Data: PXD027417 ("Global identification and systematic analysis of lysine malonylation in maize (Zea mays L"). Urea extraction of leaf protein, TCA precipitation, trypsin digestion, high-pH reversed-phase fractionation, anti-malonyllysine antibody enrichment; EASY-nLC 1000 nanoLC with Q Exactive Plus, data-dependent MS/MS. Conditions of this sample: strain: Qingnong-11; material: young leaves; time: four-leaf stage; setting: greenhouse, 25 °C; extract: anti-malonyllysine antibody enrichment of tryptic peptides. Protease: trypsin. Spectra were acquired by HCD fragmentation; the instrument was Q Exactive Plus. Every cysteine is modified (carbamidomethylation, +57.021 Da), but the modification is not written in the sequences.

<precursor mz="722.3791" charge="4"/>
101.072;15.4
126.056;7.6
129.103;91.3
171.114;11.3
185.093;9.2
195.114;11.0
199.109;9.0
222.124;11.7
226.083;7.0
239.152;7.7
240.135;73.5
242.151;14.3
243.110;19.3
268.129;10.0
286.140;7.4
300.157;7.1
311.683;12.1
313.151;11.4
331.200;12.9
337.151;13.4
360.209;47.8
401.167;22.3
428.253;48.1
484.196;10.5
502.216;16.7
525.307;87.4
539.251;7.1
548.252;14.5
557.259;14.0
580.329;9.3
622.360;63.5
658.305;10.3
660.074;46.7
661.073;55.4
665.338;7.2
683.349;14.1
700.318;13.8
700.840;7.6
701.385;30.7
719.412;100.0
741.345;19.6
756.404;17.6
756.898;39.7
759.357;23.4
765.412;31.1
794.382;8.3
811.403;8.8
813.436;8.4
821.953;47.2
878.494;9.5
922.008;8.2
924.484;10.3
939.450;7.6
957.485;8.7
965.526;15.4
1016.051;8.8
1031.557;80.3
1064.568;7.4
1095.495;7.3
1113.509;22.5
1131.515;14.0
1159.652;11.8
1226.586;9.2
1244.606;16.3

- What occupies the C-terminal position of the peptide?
  K, that is, lysine.

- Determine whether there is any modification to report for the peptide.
  No, nothing to report.

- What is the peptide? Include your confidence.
  EKPSTDTPTSSLLQNQKPSQPPPPPSK, probability 0.99

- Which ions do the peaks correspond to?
  331.200: y(3); 428.253: y(4); 525.307: y(5); 622.360: y(6); 311.683: y(6)^2; 719.412: y(7); 360.209: y(7)^2; 1031.557: y(10); 1159.652: y(11); 580.329: y(11)^2; 701.385: y(13)^2; 765.412: y(14)^2; 821.953: y(15)^2; 878.494: y(16)^2; 922.008: y(17)^2; 965.526: y(18)^2; 1016.051: y(19)^2; 1064.568: y(20)^2; 658.305: b(6); 759.357: b(7); 1131.515: b(11); 1244.606: b(12); 129.103: y(1)-H2O; 756.404: y(14)-H2O^2; 756.898: y(14)-NH3^2; 813.436: y(15)-NH3^2; 240.135: b(2)-H2O; 741.345: b(7)-H2O; 939.450: b(9)-H2O; 1113.509: b(11)-H2O; 557.259: b(11)-H2O^2; 1226.586: b(12)-H2O; 171.114: TP-CO internal; 185.093: PS internal; 195.114: PP internal; 199.109: TP internal; 242.151: LQ internal; 243.110: QN internal; 268.129: PST-H2O internal; 286.140: PST internal; 300.157: TPT internal; 313.151: PSQ internal; 401.167: PSTD internal; 502.216: PSTDT internal; 101.072: imm(Q)

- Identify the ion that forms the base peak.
  mz=719.412; ion=y(7); description=the last 7 residues (PPPPPSK), charge 1+

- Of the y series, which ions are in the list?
  y3, y4, y5, y6, y7, y10, y11, y13, y14, y15, y16, y17, y18, y19 and y20.